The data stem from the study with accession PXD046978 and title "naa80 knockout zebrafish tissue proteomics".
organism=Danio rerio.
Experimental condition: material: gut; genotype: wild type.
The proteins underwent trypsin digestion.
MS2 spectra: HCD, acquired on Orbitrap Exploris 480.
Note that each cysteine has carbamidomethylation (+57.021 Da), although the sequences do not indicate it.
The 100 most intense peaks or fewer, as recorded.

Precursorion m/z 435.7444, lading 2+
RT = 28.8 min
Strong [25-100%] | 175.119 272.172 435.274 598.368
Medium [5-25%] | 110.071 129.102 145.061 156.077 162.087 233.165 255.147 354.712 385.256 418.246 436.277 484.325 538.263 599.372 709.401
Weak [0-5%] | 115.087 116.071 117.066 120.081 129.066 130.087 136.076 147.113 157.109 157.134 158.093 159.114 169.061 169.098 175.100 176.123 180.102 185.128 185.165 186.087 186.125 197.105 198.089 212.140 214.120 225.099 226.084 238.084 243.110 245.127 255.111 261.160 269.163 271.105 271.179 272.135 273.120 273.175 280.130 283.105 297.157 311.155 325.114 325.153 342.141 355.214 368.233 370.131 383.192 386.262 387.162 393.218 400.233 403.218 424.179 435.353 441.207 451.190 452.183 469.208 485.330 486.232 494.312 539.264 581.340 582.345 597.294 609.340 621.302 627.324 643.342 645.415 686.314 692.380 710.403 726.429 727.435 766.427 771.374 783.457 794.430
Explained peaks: y5 = 598.368, y1 = 175.119, y2 = 272.172, y3 = 385.256, y4 = 484.325, b2 = 145.061, y5 13C = 599.372, y2-NH3 = 255.147, y6-NH3 = 709.401, a2 = 117.066, int. GQ = 186.087, b3 = 273.120, y6 = 726.429, y5-NH3 = 581.340, y4 13C = 485.330, y3 13C = 386.262, b4 = 387.162, y1-NH3 = 158.093, b5 = 486.232, y6-NH3 13C = 710.403, b5-NH3 = 469.208, y2 13C = 273.175, y1 13C = 176.123, b3-H2O = 255.111, y3-NH3 = 368.233, int. NV-CO = 186.125, int. NV = 214.120, int. QN = 243.110, y7-NH3 = 766.427, y6 13C = 727.435, a3 = 245.127, y1-H2O = 157.109, y5-NH3 13C = 582.345
Matches:
* SGQNVLPR [very high, 99%]
Modified residues: none
Calculated mass: 869.4719 Da
Mass error: +2.7 ppm
Explained intensity: 43%
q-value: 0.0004
Taxon: Danio rerio
Measured neutral mass: 869.474 Da
Stretches of unproven order: S1-G2